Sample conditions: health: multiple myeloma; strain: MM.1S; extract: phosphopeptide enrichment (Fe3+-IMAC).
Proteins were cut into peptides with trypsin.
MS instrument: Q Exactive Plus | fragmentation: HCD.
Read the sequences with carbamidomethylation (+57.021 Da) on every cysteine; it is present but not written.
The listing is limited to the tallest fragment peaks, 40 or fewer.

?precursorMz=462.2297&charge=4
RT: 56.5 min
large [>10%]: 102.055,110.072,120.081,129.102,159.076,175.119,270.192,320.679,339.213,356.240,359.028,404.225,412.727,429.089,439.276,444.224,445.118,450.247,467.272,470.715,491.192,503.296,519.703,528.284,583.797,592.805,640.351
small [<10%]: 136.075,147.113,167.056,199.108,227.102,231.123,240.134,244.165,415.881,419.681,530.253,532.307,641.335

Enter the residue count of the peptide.
15 residues.

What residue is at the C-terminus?
It is arginine (R).

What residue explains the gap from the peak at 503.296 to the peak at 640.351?
The residue matching the gap of 137.055 is histidine (H), residue mass 137.059.

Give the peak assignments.
E immonium (102.055); H immonium (110.072); y1 (175.119); b2 (270.192); y5++ (320.679); b3-H3PO4 (339.213); y3 (404.225); b4-H3PO4 (467.272); y4 (503.296); y9++ (528.284); y10-H2O++ (583.797); y10++ (592.805); y5 (640.351); y11++ (641.335)

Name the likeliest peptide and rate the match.
RLS(ph)QPESAEKHVTQR (very strong)